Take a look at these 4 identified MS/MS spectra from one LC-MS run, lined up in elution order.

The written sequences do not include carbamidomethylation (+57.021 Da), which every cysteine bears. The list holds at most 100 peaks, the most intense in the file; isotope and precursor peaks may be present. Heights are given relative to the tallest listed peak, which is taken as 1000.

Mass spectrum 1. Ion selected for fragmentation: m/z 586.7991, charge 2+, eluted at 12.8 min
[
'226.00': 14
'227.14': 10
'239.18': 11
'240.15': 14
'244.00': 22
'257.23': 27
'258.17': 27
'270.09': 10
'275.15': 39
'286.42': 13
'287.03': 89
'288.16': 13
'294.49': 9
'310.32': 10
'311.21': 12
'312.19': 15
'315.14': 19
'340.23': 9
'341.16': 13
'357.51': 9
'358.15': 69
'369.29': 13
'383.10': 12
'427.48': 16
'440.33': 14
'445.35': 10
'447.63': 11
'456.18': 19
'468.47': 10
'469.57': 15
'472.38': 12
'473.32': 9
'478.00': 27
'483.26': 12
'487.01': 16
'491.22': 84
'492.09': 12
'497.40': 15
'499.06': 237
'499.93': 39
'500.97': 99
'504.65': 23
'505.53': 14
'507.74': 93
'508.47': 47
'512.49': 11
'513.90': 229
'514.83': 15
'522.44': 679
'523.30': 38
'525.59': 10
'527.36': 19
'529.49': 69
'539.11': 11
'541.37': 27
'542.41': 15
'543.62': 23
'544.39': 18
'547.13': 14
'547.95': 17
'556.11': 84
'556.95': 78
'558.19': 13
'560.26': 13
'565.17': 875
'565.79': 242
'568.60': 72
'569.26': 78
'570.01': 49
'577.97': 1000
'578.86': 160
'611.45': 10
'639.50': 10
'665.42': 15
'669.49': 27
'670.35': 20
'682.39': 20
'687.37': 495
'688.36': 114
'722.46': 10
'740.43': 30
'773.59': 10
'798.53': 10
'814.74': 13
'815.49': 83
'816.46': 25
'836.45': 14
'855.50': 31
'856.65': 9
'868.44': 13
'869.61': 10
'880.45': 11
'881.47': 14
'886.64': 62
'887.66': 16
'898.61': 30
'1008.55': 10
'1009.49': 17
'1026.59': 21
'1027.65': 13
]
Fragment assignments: 577.97: prec-H2O^2; 687.37: y6; 499.06: y9-H2O^2; 513.90: b9^2; 688.36: y6 isotope; 507.74: y9^2; 287.03: b2; 491.22: y4; 815.49: y7; 358.15: b3; 886.64: y8; 275.15: y2; 258.17: y2-NH3; 257.23: y2-H2O; 669.49: y6-H2O; 816.46: y7 isotope; 1026.59: b9; 887.66: y8 isotope; 1027.65: b9 isotope; 492.09: y4 isotope
Peptide candidates:
1. [Carbamyl]-DQAKPVSEQK | very likely, 85%
Chemical formula: C48H81N15O19; Intensity explained: 44%; Protein match: Dihydrolipoyllysine-residue acetyltransferase component of acetoin cleaving system (acoC, O31550); Position in protein: 161-170; Taxon: Bacillus subtilis

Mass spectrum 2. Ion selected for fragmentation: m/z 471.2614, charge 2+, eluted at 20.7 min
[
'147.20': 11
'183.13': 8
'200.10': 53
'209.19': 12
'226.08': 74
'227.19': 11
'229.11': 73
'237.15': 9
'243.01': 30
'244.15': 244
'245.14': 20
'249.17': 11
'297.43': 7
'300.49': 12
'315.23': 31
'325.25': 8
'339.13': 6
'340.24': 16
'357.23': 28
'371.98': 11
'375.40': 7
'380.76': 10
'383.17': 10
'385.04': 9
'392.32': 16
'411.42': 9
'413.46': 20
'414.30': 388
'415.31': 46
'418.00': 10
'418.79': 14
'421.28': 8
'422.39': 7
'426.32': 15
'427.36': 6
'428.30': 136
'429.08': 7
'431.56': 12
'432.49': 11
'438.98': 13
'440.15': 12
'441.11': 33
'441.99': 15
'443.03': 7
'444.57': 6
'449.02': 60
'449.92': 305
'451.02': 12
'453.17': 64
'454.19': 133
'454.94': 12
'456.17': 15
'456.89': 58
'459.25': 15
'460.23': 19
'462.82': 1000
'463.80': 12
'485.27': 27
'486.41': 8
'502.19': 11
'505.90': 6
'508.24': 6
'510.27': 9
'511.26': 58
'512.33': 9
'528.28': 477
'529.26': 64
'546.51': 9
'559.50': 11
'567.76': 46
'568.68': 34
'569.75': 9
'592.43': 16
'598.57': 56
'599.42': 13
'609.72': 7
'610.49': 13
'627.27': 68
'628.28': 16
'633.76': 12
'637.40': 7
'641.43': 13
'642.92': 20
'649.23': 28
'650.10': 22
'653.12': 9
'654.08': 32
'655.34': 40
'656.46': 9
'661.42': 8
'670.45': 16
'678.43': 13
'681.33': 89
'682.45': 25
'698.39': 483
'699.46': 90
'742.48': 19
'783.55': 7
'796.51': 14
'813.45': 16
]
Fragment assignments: 698.39: b6; 528.28: b4; 414.30: y4; 244.15: y2; 699.46: b6 isotope; 681.33: b6-NH3; 226.08: y2-H2O; 627.27: b5; 200.10: b1; 415.31: y4 isotope; 315.23: y3; 682.45: b6-NH3 isotope; 628.28: b5 isotope
Peptide candidates:
1. [Carbamyl]-RVNDVAPK | very likely, 90%
Chemical formula: C39H68N14O13; Intensity explained: 40%; Protein match: Oligosaccharides import ATP-binding protein MsmX (msmX, P94360); Position in protein: 67-74; Taxon: Bacillus subtilis

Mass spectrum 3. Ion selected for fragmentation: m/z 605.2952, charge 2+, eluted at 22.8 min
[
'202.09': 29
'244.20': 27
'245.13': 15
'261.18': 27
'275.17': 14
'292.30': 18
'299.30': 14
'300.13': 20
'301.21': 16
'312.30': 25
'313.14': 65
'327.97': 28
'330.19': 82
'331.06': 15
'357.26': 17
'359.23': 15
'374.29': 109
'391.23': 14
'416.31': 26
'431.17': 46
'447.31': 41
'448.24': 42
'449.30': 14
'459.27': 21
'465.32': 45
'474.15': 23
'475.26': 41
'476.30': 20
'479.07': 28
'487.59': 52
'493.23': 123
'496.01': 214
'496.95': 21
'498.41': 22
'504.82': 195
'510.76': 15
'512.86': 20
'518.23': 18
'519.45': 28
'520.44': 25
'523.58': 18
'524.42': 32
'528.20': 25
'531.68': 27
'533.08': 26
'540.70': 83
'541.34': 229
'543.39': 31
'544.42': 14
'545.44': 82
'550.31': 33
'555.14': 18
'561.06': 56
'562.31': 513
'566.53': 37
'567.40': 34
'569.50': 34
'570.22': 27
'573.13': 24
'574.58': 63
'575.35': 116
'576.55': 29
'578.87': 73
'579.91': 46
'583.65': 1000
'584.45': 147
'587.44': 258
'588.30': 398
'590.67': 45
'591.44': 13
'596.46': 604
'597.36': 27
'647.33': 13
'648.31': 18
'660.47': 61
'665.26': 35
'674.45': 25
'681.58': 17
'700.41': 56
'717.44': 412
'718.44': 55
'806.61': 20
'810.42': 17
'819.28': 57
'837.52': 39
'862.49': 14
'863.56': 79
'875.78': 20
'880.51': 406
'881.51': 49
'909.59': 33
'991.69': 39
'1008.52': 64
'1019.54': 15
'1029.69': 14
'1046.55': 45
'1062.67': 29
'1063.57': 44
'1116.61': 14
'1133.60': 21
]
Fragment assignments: 596.46: prec-H2O^2; 717.44: y6; 880.51: y7; 496.01: y8-H2O^2; 504.82: y8^2; 493.23: b4; 374.29: y3; 330.19: b3; 545.44: y4; 863.56: y7-NH3; 313.14: b3-NH3; 1008.52: y8; 660.47: y5; 819.28: b7-NH3; 700.41: y6-NH3; 718.44: y6 isotope; 881.51: y7 isotope; 1046.55: b9-NH3; 465.32: a4; 1063.57: b9; 475.26: b4-H2O; 665.26: b6; 550.31: b5; 202.09: b2
Peptide candidates:
1. SNQYGDK[Carbamyl]NLK | very likely, 90%
Chemical formula: C50H80N16O19; Intensity explained: 40%; Protein match: Ribose-phosphate pyrophosphokinase (prs, P14193); Position in protein: 2-11; Taxon: Bacillus subtilis

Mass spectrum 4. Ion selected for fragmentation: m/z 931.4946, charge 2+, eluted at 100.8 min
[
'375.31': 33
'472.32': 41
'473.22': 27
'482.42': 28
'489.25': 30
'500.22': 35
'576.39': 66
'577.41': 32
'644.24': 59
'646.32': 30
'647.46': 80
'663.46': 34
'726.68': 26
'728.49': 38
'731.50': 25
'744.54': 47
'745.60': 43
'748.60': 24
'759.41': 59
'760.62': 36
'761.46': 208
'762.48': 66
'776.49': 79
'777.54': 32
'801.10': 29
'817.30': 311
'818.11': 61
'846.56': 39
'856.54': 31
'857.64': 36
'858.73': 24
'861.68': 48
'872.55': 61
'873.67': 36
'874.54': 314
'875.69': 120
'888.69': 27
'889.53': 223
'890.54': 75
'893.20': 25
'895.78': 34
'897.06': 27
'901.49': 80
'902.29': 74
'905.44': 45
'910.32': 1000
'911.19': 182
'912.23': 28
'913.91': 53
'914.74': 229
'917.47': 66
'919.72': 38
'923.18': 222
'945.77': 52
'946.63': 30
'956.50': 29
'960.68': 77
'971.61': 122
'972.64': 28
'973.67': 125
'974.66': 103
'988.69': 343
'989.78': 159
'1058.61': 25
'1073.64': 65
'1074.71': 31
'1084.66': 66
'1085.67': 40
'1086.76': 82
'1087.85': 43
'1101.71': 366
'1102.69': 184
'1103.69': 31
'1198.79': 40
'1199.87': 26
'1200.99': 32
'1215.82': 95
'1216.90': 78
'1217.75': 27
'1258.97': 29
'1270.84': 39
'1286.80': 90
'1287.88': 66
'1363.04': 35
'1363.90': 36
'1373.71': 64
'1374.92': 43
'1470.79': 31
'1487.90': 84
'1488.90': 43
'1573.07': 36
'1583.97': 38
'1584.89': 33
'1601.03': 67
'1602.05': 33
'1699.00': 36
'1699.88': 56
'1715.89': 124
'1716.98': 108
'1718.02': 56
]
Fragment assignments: 1101.71: b9; 988.69: b8; 874.54: y8; 817.30: y14^2; 889.53: b7; 761.46: y7; 1102.69: b9 isotope; 989.78: b8 isotope; 973.67: y9; 1715.89: b15; 971.61: b8-NH3; 875.69: y8 isotope; 1716.98: b15 isotope; 1215.82: b10; 1286.80: b11; 1487.90: b13; 1086.76: y10; 647.46: y6; 776.49: b6; 1216.90: b10 isotope; 960.68: a8; 890.54: b7 isotope; 1601.03: b14; 1287.88: b11 isotope; 576.39: y5; 762.48: y7 isotope; 1084.66: b9-NH3; 872.55: b7-NH3; 759.41: b6-NH3; 1087.85: y10 isotope; 1488.90: b13 isotope; 1198.79: b10-NH3; 1085.67: b9-NH3 isotope; 1583.97: b14-NH3; 1699.00: b15-NH3; 857.64: y8-NH3; 873.67: b7-NH3 isotope; 663.46: b5; 1602.05: b14 isotope; 375.31: y3; 1584.89: b14-NH3 isotope; 577.41: y5 isotope; 777.54: b6 isotope; 856.54: y8-H2O; 1470.79: b13-NH3; 646.32: b5-NH3; 482.42: b4-H2O; 972.64: b8-NH3 isotope; 858.73: y8-NH3 isotope
Peptide candidates:
1. [Carbamyl]-GENRYLLVINASNIDK | very likely, 85%
Chemical formula: C80H132N24O27; Intensity explained: 56%; Protein match: Aminomethyltransferase (gcvT, P54378); Position in protein: 104-119; Taxon: Bacillus subtilis

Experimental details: The biological source of the sample is Bacillus subtilis subsp. subtilis str. 168. The sample: strain: 168 trp+; material: cells; extract: Lys-C digest; method: LTQ Orbitrap Elite, CID. Spectra were acquired by CID fragmentation. Fragments were measured at unit resolution, so match them within 0.5 m/z.